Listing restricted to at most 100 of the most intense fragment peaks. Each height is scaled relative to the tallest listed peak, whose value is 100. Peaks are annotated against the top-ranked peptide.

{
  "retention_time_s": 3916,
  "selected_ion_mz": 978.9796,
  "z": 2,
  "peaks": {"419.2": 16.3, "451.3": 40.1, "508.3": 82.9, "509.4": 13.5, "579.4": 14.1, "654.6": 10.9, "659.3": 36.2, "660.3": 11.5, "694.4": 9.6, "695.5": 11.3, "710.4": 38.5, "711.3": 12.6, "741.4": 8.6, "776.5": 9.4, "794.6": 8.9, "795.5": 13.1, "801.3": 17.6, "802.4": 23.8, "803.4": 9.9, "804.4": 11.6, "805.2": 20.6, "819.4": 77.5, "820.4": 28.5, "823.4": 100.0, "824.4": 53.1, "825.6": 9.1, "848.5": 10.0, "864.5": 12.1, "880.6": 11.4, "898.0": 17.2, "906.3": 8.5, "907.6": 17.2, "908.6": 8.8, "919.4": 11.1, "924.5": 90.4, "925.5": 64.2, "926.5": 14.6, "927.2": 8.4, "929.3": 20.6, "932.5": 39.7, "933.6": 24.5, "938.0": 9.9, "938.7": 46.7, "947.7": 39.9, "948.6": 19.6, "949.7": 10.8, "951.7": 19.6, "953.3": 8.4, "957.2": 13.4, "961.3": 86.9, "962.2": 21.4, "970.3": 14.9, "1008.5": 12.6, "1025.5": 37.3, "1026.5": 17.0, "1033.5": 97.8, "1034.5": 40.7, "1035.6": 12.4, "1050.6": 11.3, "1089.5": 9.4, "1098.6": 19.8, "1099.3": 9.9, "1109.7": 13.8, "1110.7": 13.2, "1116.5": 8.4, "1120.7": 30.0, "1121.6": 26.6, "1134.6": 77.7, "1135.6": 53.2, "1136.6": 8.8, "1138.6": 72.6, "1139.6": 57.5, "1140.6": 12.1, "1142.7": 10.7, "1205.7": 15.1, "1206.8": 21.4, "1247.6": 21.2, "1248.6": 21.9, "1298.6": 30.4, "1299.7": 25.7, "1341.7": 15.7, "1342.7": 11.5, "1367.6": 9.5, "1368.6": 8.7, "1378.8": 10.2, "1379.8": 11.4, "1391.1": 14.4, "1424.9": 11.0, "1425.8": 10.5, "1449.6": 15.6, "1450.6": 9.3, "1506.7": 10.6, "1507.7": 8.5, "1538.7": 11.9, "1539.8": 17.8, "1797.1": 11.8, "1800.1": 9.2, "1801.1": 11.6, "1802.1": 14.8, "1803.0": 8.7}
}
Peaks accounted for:
ion	m/z
y1	451.3
y2	508.3
y3	659.3
y4	819.4
y5	932.5
y6	1033.5
y7	1134.6
y8	1247.6
y9	1378.8
y10	1538.7
b1	419.2
b2	579.4
b3	710.4
b4	823.4
b5	924.5
b6	1025.5
b7	1138.6
b8	1298.6
b9	1449.6
b10	1506.7
y4-H2O	801.3
y4-NH3	802.4
y7-H2O	1116.5
b6-NH3	1008.5
b7-H2O	1120.7
a4	795.5
precursor-H2O^2	970.3
y2+i	509.4
y3+i	660.3
b3+i	711.3
y4-NH3+i	803.4
y4+i	820.4
b4+i	824.4
b5+i	925.5
y5+i	933.6
b6+i	1026.5
y6+i	1034.5
y7+i	1135.6
b7+i	1139.6
b8+i	1299.7
b9+i	1450.6
b10+i	1507.7
Sequence: (tmtpro)-NC(cam)MLTTIC(cam)C(triox)GK(tmtpro) (confidence 0.90)
Chemical formula: C66[13C]14H139N17[15N]4O26S4
Monoisotopic mass: 1955.9434 Da
Precursor error: +0.6 ppm
Bonds covered: 10 of 10
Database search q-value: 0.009
Neutral mass: 1955.945 Da

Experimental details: This sample is of Homo sapiens origin. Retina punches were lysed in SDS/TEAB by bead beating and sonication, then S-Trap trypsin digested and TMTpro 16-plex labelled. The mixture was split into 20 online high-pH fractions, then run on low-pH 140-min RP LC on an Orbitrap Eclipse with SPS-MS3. Sample conditions: material: retina (macular punch inferior to fovea); mixed in multiplex: post-mortem interval 12 h and 18 h, 7 donors; fraction: high pH fraction 29% acetonitrile. The enzyme used for digestion was trypsin. Spectra from Orbitrap Eclipse, fragmentation method CID. Fragment tolerance: 0.5 m/z.